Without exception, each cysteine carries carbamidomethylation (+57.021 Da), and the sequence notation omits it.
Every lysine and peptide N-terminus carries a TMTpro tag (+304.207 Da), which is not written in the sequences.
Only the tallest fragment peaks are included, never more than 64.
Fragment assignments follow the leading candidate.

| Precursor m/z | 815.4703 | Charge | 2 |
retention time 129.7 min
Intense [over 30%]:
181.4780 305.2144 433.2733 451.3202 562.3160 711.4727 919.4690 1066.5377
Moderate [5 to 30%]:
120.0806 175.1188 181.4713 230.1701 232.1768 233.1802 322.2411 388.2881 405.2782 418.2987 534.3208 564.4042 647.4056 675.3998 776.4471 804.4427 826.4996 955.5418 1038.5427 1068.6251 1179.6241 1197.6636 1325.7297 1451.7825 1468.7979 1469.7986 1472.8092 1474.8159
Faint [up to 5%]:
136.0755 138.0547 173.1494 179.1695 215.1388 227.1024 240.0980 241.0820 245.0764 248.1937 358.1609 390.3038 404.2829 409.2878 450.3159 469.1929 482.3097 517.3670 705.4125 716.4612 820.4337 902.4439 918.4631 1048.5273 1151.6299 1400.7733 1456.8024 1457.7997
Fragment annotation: 919.4690 is b5, 451.3202 is y1, 562.3160 is b2, 433.2733 is b1, 1066.5377 is b6, 711.4727 is y3, 305.2144 is whole tag, 675.3998 is b3, 564.4042 is y2, 804.4427 is b4, 1179.6241 is b7, 405.2782 is a1, 826.4996 is y4, 1038.5427 is a6, 534.3208 is a2, 955.5418 is y5, 1068.6251 is y6, 120.0806 is F immonium, 647.4056 is a3, 1197.6636 is y7, 776.4471 is a4, 1151.6299 is a7, 358.1609 is int. LED, 902.4439 is b5-17, 1048.5273 is b6-18, 245.0764 is int. ED
Best candidate: QELEDFLK (confidence 60%); or QELEDFIK (confidence 40%)

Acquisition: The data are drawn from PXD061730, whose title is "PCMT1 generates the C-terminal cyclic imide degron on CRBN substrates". Species listed for the study: Homo sapiens and Mus musculus. Recorded for this sample: run type: fraction series; material: hippocampus; tmt channels: wild type and Crbn knockout mice (4 each); fraction: 4. The protein sample was treated with trypsin for digestion. Instrument: Orbitrap Eclipse (fragmentation by HCD).